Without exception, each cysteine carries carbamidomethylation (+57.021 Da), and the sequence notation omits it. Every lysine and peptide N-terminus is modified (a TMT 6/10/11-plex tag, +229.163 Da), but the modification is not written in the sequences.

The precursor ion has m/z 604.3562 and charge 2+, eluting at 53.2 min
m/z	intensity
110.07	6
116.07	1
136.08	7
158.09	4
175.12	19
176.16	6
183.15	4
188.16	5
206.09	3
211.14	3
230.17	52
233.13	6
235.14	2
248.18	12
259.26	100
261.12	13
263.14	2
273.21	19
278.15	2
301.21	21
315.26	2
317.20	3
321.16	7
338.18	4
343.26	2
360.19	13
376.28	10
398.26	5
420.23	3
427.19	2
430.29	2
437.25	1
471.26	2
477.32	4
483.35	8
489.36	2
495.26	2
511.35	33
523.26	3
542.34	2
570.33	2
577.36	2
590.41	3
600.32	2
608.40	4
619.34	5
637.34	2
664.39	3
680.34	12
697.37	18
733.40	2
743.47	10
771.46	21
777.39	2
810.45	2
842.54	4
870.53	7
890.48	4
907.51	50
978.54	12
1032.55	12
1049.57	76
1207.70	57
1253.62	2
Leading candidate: APIPYVYR
Confidence: 99%
PTMs: only the fixed ones
Theoretical neutral mass: 1206.6964 Da
Mass error: +1.2 ppm
Share of listed intensity explained: 56%
Bond coverage: 7 of 7
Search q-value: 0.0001
Protein match: L-Lysine--8-amino-7-oxononanoate transaminase (bioK, P53555)
Protein positions: 176-183
Measured neutral mass: 1206.698 Da
Order taken from the database: none
Fragment ions: {"Imm-Y": 136.08, "y1-NH3": 158.09, "y1": 175.12, "tag ion": 230.17, "a1": 273.21, "b1": 301.21, "y2-NH3": 321.16, "y2": 338.18, "PYV internal": 360.19, "b2": 398.26, "y3-NH3": 420.23, "y3": 437.25, "PIPY internal": 471.26, "a3": 483.35, "b3": 511.35, "PYVY internal": 523.26, "PIPYV internal": 570.33, "y4": 600.32, "b4": 608.40, "y5-NH3": 680.34, "y5": 697.37, "a5": 743.47, "b5": 771.46, "y6": 810.45, "a6": 842.54, "b6": 870.53, "y7-NH3": 890.48, "y7": 907.51, "precursor": 1207.70}

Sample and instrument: Organism(s): Bacillus subtilis PY79. Digest: trypsin. Spectra from Orbitrap Fusion.